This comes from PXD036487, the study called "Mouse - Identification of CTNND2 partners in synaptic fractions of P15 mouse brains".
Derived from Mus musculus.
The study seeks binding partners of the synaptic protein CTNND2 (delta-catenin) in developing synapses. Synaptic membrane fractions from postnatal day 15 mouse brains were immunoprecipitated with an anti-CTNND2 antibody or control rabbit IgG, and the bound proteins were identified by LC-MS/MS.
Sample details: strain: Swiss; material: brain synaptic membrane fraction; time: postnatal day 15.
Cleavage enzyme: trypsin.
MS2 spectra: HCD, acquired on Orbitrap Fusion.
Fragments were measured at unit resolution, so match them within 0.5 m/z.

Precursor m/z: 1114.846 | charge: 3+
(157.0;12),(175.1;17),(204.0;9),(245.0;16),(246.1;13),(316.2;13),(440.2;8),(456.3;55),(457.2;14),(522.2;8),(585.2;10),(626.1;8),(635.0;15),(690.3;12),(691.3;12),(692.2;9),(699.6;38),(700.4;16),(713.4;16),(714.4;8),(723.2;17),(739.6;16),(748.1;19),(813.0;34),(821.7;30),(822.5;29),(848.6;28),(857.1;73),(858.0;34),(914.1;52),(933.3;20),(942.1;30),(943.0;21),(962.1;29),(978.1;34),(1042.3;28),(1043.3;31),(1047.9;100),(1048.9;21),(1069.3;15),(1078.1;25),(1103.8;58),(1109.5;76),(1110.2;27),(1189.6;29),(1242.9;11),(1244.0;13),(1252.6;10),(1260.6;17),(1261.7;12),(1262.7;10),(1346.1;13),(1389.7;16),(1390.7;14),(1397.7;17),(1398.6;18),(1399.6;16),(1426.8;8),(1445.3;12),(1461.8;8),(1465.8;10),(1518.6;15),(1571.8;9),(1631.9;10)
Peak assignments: 175.1 (y1); 456.3 (y4); 585.2 (y5); 713.4 (y6); 1189.6 (y10); 1260.6 (y11); 1389.7 (y12); 723.2 (b6); 440.2 (b8 2+); 635.0 (b11 2+); 1397.7 (b12); 699.6 (b12 2+); 821.7 (b14 2+); 857.1 (b15 2+); 942.1 (b17 2+); 1042.3 (b19 2+); 626.1 (b11-H2O 2+); 748.1 (b13 2+ or b21 3+); 457.2 (y4 13C); 714.4 (y6 13C); 1261.7 (y11 13C); 1390.7 (y12 13C); 1398.6 (b12 13C)
ID: QRDHGEVGMEEEPFALGAEASNFQQEPIAR
Match confidence: highly likely
PTMs: none | Formula: C142H216N42O50S | Calculated monoisotopic mass: 3341.5371 Da | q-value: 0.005 | From protein: Synaptopodin (Synpo, Q8CC35) | Protein's organism: Mus musculus | Order taken from the database: Q1-E6, V7-G8, M9-E11, P13-F14, L16-G17, S21-Q24, P27-A29